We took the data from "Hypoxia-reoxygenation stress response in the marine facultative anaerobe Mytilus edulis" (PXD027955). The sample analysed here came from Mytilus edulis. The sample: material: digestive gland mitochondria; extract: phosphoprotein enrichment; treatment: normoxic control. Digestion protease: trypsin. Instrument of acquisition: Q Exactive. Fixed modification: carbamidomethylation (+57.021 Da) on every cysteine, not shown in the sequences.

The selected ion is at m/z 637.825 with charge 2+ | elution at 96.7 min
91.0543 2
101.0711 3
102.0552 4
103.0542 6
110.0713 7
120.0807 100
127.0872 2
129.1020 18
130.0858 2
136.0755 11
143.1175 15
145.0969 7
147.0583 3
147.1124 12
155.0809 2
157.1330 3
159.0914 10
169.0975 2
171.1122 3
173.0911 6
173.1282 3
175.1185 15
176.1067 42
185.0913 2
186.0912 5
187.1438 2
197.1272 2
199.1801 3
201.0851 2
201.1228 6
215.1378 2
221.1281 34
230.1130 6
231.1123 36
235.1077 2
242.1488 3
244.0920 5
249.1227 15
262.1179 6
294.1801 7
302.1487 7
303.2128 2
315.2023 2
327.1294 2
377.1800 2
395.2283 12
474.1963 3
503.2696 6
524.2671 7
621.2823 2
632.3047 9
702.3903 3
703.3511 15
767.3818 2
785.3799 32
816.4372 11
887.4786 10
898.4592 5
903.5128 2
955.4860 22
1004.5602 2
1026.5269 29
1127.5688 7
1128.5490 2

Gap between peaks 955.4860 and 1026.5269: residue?
The peaks are 71.0409 apart, matching alanine (A) with residue mass 71.0371.

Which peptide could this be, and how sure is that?
FTAGIFNETFK 99%

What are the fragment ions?
imm. E at 102.0552, imm. F at 120.0807, y1-H2O at 129.1020, y1-NH3 at 130.0858, int(GI-CO) at 143.1175, int(TA-CO) at 145.0969, y1 at 147.1124, int(TA-H2O) at 155.0809, int(GI) at 171.1122, int(TA) at 173.0911, a2 at 221.1281, int(TAG) at 230.1130, b2-H2O at 231.1123, int(AGI) at 242.1488, int(NE) at 244.0920, b2 at 249.1227, int(FN) at 262.1179, y2 at 294.1801, b3-H2O at 302.1487, b4 at 377.1800, y3 at 395.2283, y4 at 524.2671, y5-NH3 at 621.2823, y6 at 785.3799, y7 at 898.4592, y8 at 955.4860, y9 at 1026.5269, y10 at 1127.5688

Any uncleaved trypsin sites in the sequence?
No missed cleavages.